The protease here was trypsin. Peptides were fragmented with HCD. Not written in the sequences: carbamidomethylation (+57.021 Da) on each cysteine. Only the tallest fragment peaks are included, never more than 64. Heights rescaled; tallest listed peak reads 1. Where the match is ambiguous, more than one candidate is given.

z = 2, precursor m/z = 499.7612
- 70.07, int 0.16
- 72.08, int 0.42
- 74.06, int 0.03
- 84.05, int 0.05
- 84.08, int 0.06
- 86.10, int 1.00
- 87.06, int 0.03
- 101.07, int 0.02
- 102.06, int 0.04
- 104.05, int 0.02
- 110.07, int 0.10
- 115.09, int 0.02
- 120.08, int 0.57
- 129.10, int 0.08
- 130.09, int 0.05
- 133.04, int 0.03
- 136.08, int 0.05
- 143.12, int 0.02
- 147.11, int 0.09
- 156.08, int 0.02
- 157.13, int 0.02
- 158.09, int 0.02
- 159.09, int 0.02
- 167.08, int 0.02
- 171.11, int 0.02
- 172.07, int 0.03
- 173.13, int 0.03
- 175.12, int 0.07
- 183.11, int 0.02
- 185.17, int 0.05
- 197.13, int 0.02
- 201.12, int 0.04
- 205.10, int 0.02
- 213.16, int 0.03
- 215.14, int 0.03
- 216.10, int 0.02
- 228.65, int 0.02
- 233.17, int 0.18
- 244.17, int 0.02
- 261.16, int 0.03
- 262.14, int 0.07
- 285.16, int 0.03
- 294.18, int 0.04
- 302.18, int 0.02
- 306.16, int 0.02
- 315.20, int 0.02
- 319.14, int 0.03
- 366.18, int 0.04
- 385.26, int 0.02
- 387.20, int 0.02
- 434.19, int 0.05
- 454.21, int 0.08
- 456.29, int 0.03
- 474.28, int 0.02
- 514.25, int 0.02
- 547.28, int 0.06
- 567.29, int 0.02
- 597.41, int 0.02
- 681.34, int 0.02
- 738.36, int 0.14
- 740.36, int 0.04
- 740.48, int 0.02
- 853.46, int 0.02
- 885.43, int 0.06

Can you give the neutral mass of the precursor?
Mass (neutral) 997.508 Da, computed as (m/z − 1.00728) × 2.

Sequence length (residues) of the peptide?
Peptide length = 8 residues.

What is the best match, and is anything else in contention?
  LFGNLCFK (99%)

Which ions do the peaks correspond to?
imm. K-NH3 = 84.08, imm. L/I = 86.10, imm. N = 87.06, imm. F = 120.08, y1-H2O = 129.10, y1-NH3 = 130.09, imm. C(cam) = 133.04, y1 = 147.11, internal-GN = 172.07, internal-FG = 205.10, a2 = 233.17, b2 = 261.16, internal-GNL = 285.16, y2 = 294.18, internal-FGN = 319.14, y3 = 454.21, y4 = 567.29, y5 = 681.34, y6 = 738.36, y7 = 885.43

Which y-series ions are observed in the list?
y1, y2, y3, y4, y5, y6 and y7.

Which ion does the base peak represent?
The peak at m/z 86.10 is imm. L/I: the immonium ion of leucine or isoleucine.

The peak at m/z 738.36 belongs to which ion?
Peak at m/z 738.36, assigned y6: the last 6 residues (GNLCFK), charge 1+.